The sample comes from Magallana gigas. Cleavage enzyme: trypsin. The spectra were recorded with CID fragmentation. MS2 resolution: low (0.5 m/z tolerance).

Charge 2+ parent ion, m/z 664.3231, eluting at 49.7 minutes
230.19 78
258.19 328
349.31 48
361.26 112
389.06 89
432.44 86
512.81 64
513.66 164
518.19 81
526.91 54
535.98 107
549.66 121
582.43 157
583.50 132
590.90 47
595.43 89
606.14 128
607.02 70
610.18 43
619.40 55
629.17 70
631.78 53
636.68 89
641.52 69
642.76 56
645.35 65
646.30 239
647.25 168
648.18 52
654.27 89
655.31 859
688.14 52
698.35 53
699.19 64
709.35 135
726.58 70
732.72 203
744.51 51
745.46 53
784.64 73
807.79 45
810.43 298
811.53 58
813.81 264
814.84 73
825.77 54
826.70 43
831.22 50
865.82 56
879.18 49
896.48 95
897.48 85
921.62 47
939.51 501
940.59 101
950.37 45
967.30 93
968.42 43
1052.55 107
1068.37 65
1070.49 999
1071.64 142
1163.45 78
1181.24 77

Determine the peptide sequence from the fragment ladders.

The precursor's neutral mass is 1326.632 Da, given m/z 664.3231 and charge 2+.

The y ladder begins at 19.018 (water plus a proton) and is read from the C-terminus:
y? 361.26: +342.24 = a gap, perhaps R + W
y? 432.44: +71.18 = A
y? 595.43: +162.99 = Y
y? 709.35: +113.92 = N
y? 810.43: +101.08 = T
y? 939.51: +129.08 = E
y? 1070.49: +130.98 = M
The gap from the last y ion to the whole peptide (MH+) is 257.15, which corresponds to a gap, perhaps A + W, or E + K/Q, or R + T

b series, reading in from the N-terminus, initial value a proton (1.007):
b2 258.19: +257.18 = a gap, perhaps A + W, or E + K/Q, or R + T
b3 389.06: +130.87 = M
b4 518.19: +129.13 = E
b5 619.40: +101.21 = T
b7 896.48: +277.08 = a gap, perhaps N + Y
b8 967.30: +70.82 = A
b9 1068.37: +101.07 = T
Whole peptide (MH+, less water) minus the last b ion: 241.26 = a gap, perhaps K/Q + L/I

Reading, N- to C-terminus: {257.18}METNYAT{241.26} (unresolved stretches are given as masses).

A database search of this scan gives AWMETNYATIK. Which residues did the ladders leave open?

Gap 257.18 -> AW (257.116)
Gap 241.26 -> IK (241.179)
Peptide mass: 1326.628 Da (calculated).

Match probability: 0.99
Marked peaks:
| m/z | ion |
|---|---|
| 230.19 | a2 |
| 258.19 | b2 |
| 361.26 | y3 |
| 389.06 | b3 |
| 432.44 | y4 |
| 518.19 | b4 |
| 535.98 | y9 2+ |
| 595.43 | y5 |
| 619.40 | b5 |
| 655.31 | parent-H2O 2+ |
| 709.35 | y6 |
| 810.43 | y7 |
| 811.53 | y7 M+1 |
| 896.48 | b7 |
| 921.62 | y8-H2O |
| 939.51 | y8 |
| 940.59 | y8 M+1 |
| 950.37 | b8-NH3 |
| 967.30 | b8 |
| 968.42 | b8 M+1 |
| 1052.55 | y9-H2O |
| 1068.37 | b9 |
| 1070.49 | y9 |
| 1071.64 | y9 M+1 |
| 1163.45 | b10-H2O |